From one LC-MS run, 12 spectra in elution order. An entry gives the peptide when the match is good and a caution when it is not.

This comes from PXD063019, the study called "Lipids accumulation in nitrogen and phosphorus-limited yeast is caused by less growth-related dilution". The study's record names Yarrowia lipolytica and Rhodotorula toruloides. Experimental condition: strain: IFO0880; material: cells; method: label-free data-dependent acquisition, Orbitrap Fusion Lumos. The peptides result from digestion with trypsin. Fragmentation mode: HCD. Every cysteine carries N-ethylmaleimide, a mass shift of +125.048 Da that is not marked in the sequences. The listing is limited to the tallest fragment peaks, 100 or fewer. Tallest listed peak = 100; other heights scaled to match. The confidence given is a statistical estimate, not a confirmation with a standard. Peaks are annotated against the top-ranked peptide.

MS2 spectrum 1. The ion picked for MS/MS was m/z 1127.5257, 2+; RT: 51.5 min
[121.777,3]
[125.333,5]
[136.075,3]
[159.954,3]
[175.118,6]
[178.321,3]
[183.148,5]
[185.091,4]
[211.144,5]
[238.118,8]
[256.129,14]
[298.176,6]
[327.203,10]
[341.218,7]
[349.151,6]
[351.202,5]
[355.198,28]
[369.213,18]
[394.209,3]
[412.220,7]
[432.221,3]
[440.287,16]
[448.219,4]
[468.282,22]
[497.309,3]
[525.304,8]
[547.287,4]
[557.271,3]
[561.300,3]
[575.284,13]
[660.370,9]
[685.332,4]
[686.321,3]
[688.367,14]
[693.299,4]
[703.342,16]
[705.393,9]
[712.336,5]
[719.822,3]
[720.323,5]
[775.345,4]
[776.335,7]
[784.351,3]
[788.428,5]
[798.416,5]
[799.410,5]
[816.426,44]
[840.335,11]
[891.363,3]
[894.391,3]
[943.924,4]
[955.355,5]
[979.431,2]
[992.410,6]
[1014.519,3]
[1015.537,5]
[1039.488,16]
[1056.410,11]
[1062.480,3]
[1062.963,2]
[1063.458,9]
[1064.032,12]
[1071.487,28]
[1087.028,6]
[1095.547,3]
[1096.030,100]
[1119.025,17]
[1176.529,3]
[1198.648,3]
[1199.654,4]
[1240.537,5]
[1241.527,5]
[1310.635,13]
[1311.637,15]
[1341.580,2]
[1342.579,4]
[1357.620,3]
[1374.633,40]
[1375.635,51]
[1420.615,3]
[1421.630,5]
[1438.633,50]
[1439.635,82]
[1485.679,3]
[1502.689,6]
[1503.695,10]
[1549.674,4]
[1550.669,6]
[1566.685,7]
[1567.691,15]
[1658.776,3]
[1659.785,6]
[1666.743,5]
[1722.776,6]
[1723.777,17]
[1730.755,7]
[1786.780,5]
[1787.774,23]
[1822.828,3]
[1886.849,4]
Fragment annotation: 175.12 y1 +R; 432.22 y3 +QE; 693.30 y6 +GGM[Oxidation]; 840.34 y7 +M[Oxidation]; 955.36 y8 +D; 1056.41 y9 +T; 1240.54 y11 +LA; 1341.58 y12 +T; 1438.63 y13 +P; 719.82 y13++; 1566.69 y14 +Q; 1786.78 y16 +GY; 211.14 b2 +IP; 298.18 b3 +S; 369.21 b4 +A; 468.28 b5 +V; 525.30 b6 +G; 688.37 b7 +Y; 816.43 b8 +Q; 1014.52 b10 +PT; 1198.65 b12 +LA; 1822.83 b18; 776.34 y7-CH4SO; 891.36 y8-CH4SO; 992.41 y9-CH4SO; 1176.53 y11-CH4SO; 1374.63 y13-CH4SO; 1420.62 y13-H2O; 1502.69 y14-CH4SO; 1549.67 y14-NH3; 1722.78 y16-CH4SO; 1062.48 y20-NH3++; 351.20 b4-H2O; 798.42 b8-H2O; 1658.78 b17-NH3; 183.15 a2; 341.22 a4; 440.29 a5; 497.31 a6; 660.37 a7; 788.43 a8; 1119.03 p-NH3++; 238.12 internal-PSA-H2O; 256.13 internal-PSA; 349.15 internal-GYQ; 355.20 internal-PSAV; 412.22 internal-PSAVG; 448.22 internal-VGYQ; 575.28 internal-PSAVGY; 136.08 immonium Y; 1199.65 b12 iso1; 1342.58 y12 iso1; 1375.64 y13-CH4SO iso1; 1439.64 y13 iso1; 1503.70 y14-CH4SO iso1; 1550.67 y14-NH3 iso1
Best hit: IPSAVGYQPTLATDM[Oxidation]GGM[Oxidation]QER
Assignment confidence: almost certain, 99%
Alternative assignments: none
Modifications: oxidation on M15 and oxidation on M18 | Calculated mass: 2253.0406 Da | Mass error: -1.7 ppm | Explained intensity: 61% | Cleavages seen: 15 of 20 | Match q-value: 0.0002 | Order not fixed by the main ion series: I1-P2, L11-A12, G16-M18, Q19-E20

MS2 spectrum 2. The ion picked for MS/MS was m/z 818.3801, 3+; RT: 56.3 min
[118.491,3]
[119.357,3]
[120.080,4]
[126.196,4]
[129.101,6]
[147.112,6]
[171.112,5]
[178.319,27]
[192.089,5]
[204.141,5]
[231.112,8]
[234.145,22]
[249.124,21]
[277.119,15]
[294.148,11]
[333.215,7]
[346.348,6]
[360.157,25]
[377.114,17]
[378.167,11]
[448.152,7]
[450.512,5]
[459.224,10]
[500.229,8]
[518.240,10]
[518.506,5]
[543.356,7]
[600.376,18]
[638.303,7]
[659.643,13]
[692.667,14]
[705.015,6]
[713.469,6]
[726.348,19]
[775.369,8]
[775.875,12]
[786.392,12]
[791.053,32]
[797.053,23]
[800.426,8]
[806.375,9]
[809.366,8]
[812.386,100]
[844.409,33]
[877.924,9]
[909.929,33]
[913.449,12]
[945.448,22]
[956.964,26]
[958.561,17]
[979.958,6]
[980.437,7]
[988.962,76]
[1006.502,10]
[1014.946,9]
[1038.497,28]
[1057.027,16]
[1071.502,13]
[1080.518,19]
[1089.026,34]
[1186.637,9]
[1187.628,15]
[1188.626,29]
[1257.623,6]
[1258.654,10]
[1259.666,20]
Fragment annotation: 147.11 y1 +K; 294.15 y2 +M[Oxidation]; 775.88 y13++; 844.41 y14++ +H; 909.93 y15++ +M; 945.45 y16++ +A; 988.96 y17++ +S; 1038.50 y18++ +V; 692.67 y18+++; 1089.03 y19++ +T; 726.35 y19+++; 775.37 y20+++ +F; 277.12 b2 +EF; 378.17 b3 +T; 877.92 y15-CH4SO++; 913.45 y16-CH4SO++; 956.96 y17-CH4SO++; 979.96 y17-H2O++; 980.44 y17-NH3++; 1006.50 y18-CH4SO++; 1057.03 y19-CH4SO++; 1080.52 y19-NH3++; 360.16 b3-H2O; 459.22 b4-H2O; 1014.95 b18-H2O++; 1071.50 b19-H2O++; 249.12 a2; 797.05 p-CH4SO+++; 812.39 p-H2O+++; 120.08 immonium F
Best hit: EFTVSAMHGDMEQAQREVIM[Oxidation]K
Assignment confidence: highly likely, 85%
Alternative assignments: EFTVSAMHGDM[Oxidation]EQAQREVIMK, less likely, 5%
Same sequence; the site is what is uncertain.
Modifications: oxidation on M20 | Calculated mass: 2452.1185 Da | Mass error: -0.0 ppm | Explained intensity: 62% | Cleavages seen: 10 of 20 | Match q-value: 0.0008 | Order not fixed by the main ion series: G9-I19
Looks chimeric with: NDM[Oxidation]ACGSTIGPLVSK, charge 2, m/z 817.38; its peaks: 234.15 y2; 333.22 y3; 377.11 b3; 448.15 b4; 543.36 y5; 600.38 y6; 958.56 y10

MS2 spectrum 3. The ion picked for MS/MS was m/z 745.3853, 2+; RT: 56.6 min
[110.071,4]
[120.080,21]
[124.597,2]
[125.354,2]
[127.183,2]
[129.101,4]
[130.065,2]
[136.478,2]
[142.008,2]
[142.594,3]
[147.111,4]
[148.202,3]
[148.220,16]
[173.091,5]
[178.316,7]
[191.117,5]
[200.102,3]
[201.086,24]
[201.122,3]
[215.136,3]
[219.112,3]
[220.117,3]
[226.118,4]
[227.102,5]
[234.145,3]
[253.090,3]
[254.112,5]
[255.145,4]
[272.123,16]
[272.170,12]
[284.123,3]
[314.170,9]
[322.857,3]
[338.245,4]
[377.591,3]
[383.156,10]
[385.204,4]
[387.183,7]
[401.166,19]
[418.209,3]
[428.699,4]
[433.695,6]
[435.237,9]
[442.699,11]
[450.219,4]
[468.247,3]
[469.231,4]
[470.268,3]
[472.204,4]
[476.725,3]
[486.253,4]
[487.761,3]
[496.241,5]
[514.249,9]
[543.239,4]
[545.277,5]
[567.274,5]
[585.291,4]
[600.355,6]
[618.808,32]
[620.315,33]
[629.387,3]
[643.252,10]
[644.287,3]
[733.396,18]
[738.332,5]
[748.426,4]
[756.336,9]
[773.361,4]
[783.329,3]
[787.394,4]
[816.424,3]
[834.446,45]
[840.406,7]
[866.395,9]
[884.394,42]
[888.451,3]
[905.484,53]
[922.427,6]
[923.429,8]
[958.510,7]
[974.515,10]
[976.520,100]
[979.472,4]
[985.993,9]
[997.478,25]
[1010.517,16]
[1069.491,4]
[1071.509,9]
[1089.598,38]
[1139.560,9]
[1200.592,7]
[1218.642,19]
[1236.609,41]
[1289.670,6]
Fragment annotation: 272.17 y2 +PR; 435.24 y3 +Y; 620.32 y5 +GQ; 733.40 y6 +L; 834.45 y7 +T; 905.48 y8 +A; 976.52 y9 +A; 1089.60 y10 +L; 1218.64 y11 +E; 1289.67 y12 +A; 201.09 b2 +EA; 272.12 b3 +A; 401.17 b4 +E; 514.25 b5 +L; 585.29 b6 +A; 255.15 y2-NH3; 418.21 y3-NH3; 816.42 y7-H2O; 888.45 y8-NH3; 958.51 y9-H2O; 254.11 b3-H2O; 383.16 b4-H2O; 496.24 b5-H2O; 567.27 b6-H2O; 1200.59 b12-H2O; 173.09 a2; 486.25 a5; 314.17 internal-AEL
Best hit: EAAELAATLGQYPR
Assignment confidence: about even, 50%
Alternative assignments: EAAEIAATLGQYPR, about even, 50%
I/L variants: identical fragment masses.

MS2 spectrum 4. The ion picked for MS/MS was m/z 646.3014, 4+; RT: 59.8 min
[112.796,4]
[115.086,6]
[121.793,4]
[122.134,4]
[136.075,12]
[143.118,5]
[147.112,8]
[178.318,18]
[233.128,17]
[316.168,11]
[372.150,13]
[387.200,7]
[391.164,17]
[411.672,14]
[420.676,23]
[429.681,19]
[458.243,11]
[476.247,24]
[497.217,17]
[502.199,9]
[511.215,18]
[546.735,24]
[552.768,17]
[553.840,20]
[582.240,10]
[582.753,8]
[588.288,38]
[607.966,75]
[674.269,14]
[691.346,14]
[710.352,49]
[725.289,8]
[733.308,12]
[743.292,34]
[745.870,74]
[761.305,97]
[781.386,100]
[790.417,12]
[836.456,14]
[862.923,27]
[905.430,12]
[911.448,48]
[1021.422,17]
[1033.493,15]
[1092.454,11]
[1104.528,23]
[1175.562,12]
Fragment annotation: 147.11 y1 +K; 387.20 y10+++; 710.35 y12++ +M[Oxidation]L; 745.87 y13++ +A; 781.39 y14++ +A; 862.92 y15++ +Y; 911.45 y16++ +P; 607.97 y16+++; 674.27 b6; 761.31 b7 +S; 429.68 b8++ +P; 1021.42 b9 +Y; 511.22 b9++; 1092.45 b10 +A; 546.74 b10++; 582.24 b11++ +A; 1104.53 b21++; 743.29 b7-H2O; 372.15 b7-H2O++; 420.68 b8-H2O++; 733.31 a7; 136.08 immonium Y
Best hit: ADRDESSPYAAM[Oxidation]LAAQDVATKCK
Assignment confidence: highly likely, 90%
Alternative assignments: none
Modifications: oxidation on M12 | Calculated mass: 2581.1789 Da | Mass error: -0.9 ppm | Explained intensity: 68% | Cleavages seen: 9 of 22 | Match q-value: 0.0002 | Order not fixed by the main ion series: A1-S6, M12-L13, A14-K21

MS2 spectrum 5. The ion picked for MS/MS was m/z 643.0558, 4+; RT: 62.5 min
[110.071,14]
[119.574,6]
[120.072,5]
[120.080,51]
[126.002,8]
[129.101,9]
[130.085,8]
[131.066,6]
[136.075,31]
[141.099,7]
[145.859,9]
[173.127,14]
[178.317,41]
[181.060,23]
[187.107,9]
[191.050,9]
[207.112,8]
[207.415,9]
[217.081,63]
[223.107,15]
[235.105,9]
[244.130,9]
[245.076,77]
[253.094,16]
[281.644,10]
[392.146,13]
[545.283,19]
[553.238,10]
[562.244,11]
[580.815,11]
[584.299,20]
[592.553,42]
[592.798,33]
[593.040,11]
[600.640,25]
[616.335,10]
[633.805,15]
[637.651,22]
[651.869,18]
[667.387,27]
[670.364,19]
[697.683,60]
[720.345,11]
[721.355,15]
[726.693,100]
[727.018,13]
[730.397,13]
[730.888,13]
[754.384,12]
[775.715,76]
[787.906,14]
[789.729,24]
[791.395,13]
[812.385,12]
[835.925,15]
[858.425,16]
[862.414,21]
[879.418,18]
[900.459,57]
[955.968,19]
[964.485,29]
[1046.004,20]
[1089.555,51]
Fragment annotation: 187.11 y3++ +PEK; 244.13 y4++ +N; 584.30 y5 +P; 721.36 y6 +H; 879.42 y8 +AS; 1089.56 y10 +PL; 545.28 y10++; 670.36 y12++ +HL; 835.93 y15++ +M[Oxidation]IA; 900.46 y16++ +E; 600.64 y16+++; 964.49 y17++ +Q; 1046.00 y18++ +Y; 697.68 y18+++; 726.69 y19+++ +S; 775.72 y20+++ +F; 245.08 b2 +DE; 392.15 b3 +F; 129.10 y1-H2O; 130.09 y1-NH3; 862.41 y8-NH3; 955.97 y17-NH3++; 217.08 a2; 207.11 internal-FS-CO; 235.11 internal-FS; 110.07 immonium H; 120.08 immonium F; 136.08 immonium Y
Best hit: DEFSYQEM[Oxidation]IAHLPLASHPNPEK
Assignment confidence: almost certain, 99%
Alternative assignments: none
Modifications: oxidation on M8 | Calculated mass: 2568.1955 Da | Mass error: -0.5 ppm | Explained intensity: 62% | Cleavages seen: 13 of 21 | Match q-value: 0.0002 | Order not fixed by the main ion series: D1-E2, M8-A10, H11-L12, P13-L14, A15-S16, P20-K22

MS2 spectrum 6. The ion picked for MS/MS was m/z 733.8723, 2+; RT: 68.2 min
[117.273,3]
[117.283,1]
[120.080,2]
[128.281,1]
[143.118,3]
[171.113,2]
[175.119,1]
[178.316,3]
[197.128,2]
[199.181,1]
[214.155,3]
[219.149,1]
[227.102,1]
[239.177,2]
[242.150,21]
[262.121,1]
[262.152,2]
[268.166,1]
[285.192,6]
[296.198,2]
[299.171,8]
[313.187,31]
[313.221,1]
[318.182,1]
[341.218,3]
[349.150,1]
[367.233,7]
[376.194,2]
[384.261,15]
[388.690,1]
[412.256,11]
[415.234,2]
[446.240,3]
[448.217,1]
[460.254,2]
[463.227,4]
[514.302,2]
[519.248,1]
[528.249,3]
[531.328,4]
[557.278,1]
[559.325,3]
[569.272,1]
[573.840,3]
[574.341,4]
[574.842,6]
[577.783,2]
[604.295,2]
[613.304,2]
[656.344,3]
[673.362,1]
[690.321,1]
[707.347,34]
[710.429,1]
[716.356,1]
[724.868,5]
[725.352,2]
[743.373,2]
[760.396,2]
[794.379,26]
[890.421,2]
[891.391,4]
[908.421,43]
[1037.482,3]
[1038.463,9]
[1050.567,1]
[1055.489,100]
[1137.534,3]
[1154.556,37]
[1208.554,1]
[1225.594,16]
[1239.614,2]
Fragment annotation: 175.12 y1 +R; 262.15 y2 +S; 376.19 y3 +N; 463.23 y4 +S; 707.35 y6 +PF; 794.38 y7 +S; 908.42 y8 +N; 1055.49 y9 +F; 528.25 y9++; 1154.56 y10 +V; 577.78 y10++; 1225.59 y11 +A; 613.30 y11++; 242.15 b3 +AGI; 313.19 b4 +A; 412.26 b5 +V; 559.33 b6 +F; 673.36 b7 +N; 760.40 b8 +S; 690.32 y6-NH3; 388.69 y7-H2O++; 891.39 y8-NH3; 1037.48 y9-H2O; 1038.46 y9-NH3; 519.25 y9-H2O++; 1137.53 y10-NH3; 569.27 y10-NH3++; 604.30 y11-H2O++; 656.34 b7-NH3; 743.37 b8-NH3; 214.16 a3; 285.19 a4; 384.26 a5; 531.33 a6; 724.87 p-H2O++; 143.12 internal-GI-CO; 171.11 internal-GI; 262.12 internal-FN; 318.18 internal-AVF; 341.22 internal-GIAV; 349.15 internal-FNS; 448.22 internal-VFNS; 120.08 immonium F
Best hit: AGIAVFNSPFSNSR
Assignment confidence: almost certain, 99%
Alternative assignments: none
Modifications: none | Calculated mass: 1465.7314 Da | Mass error: -0.9 ppm | Explained intensity: 86% | Cleavages seen: 10 of 13 | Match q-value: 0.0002 | Order not fixed by the main ion series: A1-I3, P9-F10

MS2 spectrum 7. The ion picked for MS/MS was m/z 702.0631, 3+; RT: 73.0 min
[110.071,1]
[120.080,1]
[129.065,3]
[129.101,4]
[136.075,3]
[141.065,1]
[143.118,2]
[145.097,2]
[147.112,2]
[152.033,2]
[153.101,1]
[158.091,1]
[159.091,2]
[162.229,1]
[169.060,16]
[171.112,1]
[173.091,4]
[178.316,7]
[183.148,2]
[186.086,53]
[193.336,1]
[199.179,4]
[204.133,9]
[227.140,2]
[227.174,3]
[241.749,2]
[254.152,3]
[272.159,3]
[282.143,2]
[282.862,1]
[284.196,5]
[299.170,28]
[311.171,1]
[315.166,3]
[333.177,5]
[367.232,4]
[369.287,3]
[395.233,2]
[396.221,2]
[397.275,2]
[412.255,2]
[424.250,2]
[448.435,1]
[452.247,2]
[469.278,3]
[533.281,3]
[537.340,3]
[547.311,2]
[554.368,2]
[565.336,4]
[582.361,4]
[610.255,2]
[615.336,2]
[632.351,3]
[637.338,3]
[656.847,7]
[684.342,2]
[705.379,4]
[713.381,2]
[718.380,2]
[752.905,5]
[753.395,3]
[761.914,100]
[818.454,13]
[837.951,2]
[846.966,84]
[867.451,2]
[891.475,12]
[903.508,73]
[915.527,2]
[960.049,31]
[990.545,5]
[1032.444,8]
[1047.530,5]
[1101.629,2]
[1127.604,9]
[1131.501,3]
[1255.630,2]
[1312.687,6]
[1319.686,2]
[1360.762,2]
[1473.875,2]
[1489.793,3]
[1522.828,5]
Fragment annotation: 147.11 y1 +K; 204.13 y2 +G; 333.18 y3 +E; 547.31 y5 +TI; 705.38 y7 +SA; 891.48 y9 +SV; 990.55 y10 +V; 1127.60 y11 +H; 1312.69 y13 +GQ; 656.85 y13++; 713.38 y14++ +I; 1522.83 y15 +P; 761.91 y15++; 818.45 y16++ +L; 846.97 y17++ +G; 903.51 y18++ +L; 960.05 y19++ +I; 186.09 b2 +GQ; 299.17 b3 +I; 412.26 b4 +L; 469.28 b5 +G; 582.36 b6 +L; 129.10 y1-H2O; 315.17 y3-H2O; 752.91 y15-H2O++; 753.40 y15-NH3++; 837.95 y17-H2O++; 169.06 b2-NH3; 282.14 b3-NH3; 395.23 b4-NH3; 452.25 b5-NH3; 565.34 b6-NH3; 158.09 a2; 554.37 a6; 143.12 internal-LG-CO; 145.10 internal-AT-CO; 171.11 internal-LG; 173.09 internal-AT; 199.18 internal-IL-CO; 227.17 internal-IL; 284.20 internal-ILG; 396.22 internal-PIGQ; 533.28 internal-PIGQH; 632.35 internal-PIGQHV; 110.07 immonium H
Best hit: GQILGLPIGQHVSVSATIEGK
Assignment confidence: about even, 50%
Alternative assignments: GQILGLPIGQHVSVSATLEGK, about even, 50%
I/L variants: identical fragment masses.

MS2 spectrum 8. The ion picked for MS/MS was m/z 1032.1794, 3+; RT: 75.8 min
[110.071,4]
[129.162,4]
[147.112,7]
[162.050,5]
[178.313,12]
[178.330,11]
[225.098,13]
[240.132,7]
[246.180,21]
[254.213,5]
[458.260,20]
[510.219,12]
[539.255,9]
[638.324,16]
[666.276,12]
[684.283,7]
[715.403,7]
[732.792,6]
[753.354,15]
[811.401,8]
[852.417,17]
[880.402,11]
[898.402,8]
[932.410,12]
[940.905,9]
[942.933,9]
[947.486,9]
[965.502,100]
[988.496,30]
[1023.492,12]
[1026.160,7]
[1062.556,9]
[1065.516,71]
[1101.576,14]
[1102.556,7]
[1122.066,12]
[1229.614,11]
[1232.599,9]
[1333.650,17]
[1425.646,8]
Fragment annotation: 147.11 y1 +K; 246.18 y2 +V; 458.26 y4 +PD; 715.40 y6 +EK; 988.50 y9 +GSE; 1101.58 y10 +L; 1232.60 y11 +M; 1333.65 y12 +T; 1065.52 y20++; 1122.07 y21++ +L; 225.10 b2 +HS; 539.26 b5 +NSL; 638.32 b6 +V; 753.35 b7 +D; 852.42 b8 +V; 965.50 b9 +L; 1062.56 b10 +P; 947.49 b9-H2O; 1026.16 p-H2O+++; 510.22 internal-PPEAD; 110.07 immonium H
Best hit: HSNSLVDVLPPEADSSITMLGSEEKPDVK
Assignment confidence: almost certain, 99%
Alternative assignments: none
Modifications: none | Calculated mass: 3093.5176 Da | Mass error: -0.4 ppm | Explained intensity: 72% | Cleavages seen: 15 of 28 | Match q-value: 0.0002 | Order not fixed by the main ion series: H1-S2, N3-L5, P11-I17, G21-E23, E24-K25, P26-D27

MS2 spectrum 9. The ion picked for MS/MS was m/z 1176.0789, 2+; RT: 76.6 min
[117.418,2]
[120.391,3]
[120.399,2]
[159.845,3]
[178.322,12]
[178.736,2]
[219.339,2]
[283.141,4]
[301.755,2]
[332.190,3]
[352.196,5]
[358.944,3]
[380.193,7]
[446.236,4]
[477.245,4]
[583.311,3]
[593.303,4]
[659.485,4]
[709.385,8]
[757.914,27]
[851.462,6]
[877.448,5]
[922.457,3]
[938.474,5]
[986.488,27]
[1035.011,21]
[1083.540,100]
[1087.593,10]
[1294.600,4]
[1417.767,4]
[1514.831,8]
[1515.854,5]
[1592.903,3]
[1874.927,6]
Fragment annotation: 332.19 y3 +GQK; 446.24 y5 +GG; 593.30 y6 +F; 877.45 y9 +GNI; 1087.59 y11 +PI; 1874.93 y22; 986.49 y23++ +P; 1035.01 y24++ +P; 1083.54 y25++ +P; 283.14 b4; 380.19 b5 +P; 477.25 b6 +P; 352.20 a5
Best hit: GGAPPPPGSGGGGGGGFPIGNIFGGGQK
Assignment confidence: highly likely, 90%
Alternative assignments: none
Modifications: none | Calculated mass: 2350.1454 Da | Mass error: -0.9 ppm | Explained intensity: 64% | Cleavages seen: 9 of 27 | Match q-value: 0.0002 | Order not fixed by the main ion series: G1-A3, P7-F17, P18-I19, G20-I22, G26-K28
Looks chimeric with: TRFDALAFDAGESSGDEELPPPATLSPPGPATPSK, charge 3, m/z 1175.90; its peaks: 851.46 y9; 1294.60 b12; 1417.77 y15; 1514.83 y16

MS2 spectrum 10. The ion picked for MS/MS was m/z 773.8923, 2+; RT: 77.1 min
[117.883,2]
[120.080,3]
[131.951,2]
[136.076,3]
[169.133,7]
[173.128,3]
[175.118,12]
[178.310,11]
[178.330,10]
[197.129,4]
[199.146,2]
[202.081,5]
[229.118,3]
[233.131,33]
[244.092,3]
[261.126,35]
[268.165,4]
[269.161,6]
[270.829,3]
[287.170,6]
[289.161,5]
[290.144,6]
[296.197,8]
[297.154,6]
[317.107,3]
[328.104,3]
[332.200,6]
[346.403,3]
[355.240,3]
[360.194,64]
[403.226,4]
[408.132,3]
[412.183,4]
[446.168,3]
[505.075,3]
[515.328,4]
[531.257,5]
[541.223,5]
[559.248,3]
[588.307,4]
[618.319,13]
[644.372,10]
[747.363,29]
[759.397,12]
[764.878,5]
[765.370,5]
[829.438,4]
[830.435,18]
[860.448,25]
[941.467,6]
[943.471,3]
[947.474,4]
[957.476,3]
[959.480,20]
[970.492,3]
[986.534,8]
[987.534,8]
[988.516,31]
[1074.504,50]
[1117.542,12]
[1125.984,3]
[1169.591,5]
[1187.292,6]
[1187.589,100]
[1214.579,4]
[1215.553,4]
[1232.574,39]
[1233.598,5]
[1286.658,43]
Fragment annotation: 175.12 y1 +R; 289.16 y2 +N; 515.33 y4 +LL; 644.37 y5 +E; 759.40 y6 +D; 830.44 y7 +A; 959.48 y8 +E; 1074.50 y9 +D; 1187.59 y10 +L; 1286.66 y11 +V; 261.13 b2 +M[Oxidation]L; 360.19 b3 +V; 588.31 b5 +LD; 941.47 y8-H2O; 197.13 b2-CH4SO; 296.20 b3-CH4SO; 233.13 a2; 332.20 a3; 229.12 internal-LD
Best hit: M[Oxidation]LVLDEADELLNR
Assignment confidence: almost certain, 99%
Alternative assignments: none
Modifications: oxidation on M1 | Calculated mass: 1545.7709 Da | Mass error: -0.5 ppm | Explained intensity: 56% | Cleavages seen: 10 of 12 | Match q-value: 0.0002 | Order not fixed by the main ion series: M1-L2

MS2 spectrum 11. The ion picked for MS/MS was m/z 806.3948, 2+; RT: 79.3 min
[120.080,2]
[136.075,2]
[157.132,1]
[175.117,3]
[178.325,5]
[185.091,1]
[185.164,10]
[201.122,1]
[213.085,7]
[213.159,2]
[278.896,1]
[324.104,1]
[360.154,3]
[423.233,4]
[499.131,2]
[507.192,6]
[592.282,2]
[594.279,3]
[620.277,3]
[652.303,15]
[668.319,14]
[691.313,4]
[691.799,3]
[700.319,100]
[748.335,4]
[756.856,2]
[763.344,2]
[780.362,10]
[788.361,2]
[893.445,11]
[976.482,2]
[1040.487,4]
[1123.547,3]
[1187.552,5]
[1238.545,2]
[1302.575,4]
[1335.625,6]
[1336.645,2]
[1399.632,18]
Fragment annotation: 175.12 y1 +R; 423.23 y3 +FT; 652.30 y6 +GGD; 780.36 y7 +Q; 893.45 y8 +L; 1040.49 y9 +M[Oxidation]; 1187.55 y10 +F; 594.28 y10++; 1302.58 y11 +D; 1399.63 y12 +P; 700.32 y12++; 756.86 y13++ +I; 213.16 b2 +VI; 763.34 y7-NH3; 976.48 y9-CH4SO; 1123.55 y10-CH4SO; 1335.63 y12-CH4SO; 668.32 y12-CH4SO++; 691.31 y12-H2O++; 691.80 y12-NH3++; 748.34 y13-NH3++; 185.16 a2; 185.09 internal-PD-CO; 213.09 internal-PD; 360.15 internal-PDF; 507.19 internal-PDFM[Oxidation]; 620.28 internal-PDFM[Oxidation]L; 120.08 immonium F
Best hit: VIPDFM[Oxidation]LQGGDFTR
Assignment confidence: almost certain, 99%
Alternative assignments: none
Modifications: oxidation on M6 | Calculated mass: 1610.7763 Da | Mass error: -0.8 ppm | Explained intensity: 93% | Cleavages seen: 10 of 13 | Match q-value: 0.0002 | Order not fixed by the main ion series: G9-D11, F12-T13

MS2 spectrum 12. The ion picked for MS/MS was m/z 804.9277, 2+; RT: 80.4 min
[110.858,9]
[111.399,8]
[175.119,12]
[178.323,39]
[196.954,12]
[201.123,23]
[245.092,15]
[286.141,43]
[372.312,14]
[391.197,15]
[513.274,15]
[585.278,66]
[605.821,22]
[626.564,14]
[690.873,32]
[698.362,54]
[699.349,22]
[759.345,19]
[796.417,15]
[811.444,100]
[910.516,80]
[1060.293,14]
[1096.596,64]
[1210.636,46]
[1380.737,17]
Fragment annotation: 175.12 y1 +R; 391.20 y3 +SE; 585.28 y5 +GH; 698.36 y6 +L; 811.44 y7 +I; 910.52 y8 +V; 1096.60 y9 +W; 1210.64 y10 +N; 605.82 y10++; 1380.74 y12 +GL; 690.87 y12++; 286.14 b3 +DIG; 513.27 b5 +LN; 699.35 b6 +W; 201.12 a2; 796.42 p-NH3++
Best hit: DIGLNWVILGHSER
Assignment confidence: almost certain, 99%
Alternative assignments: none
Modifications: none | Calculated mass: 1607.8420 Da | Mass error: -0.7 ppm | Explained intensity: 81% | Cleavages seen: 10 of 13 | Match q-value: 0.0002 | Order not fixed by the main ion series: D1-I2, G10-H11, S12-E13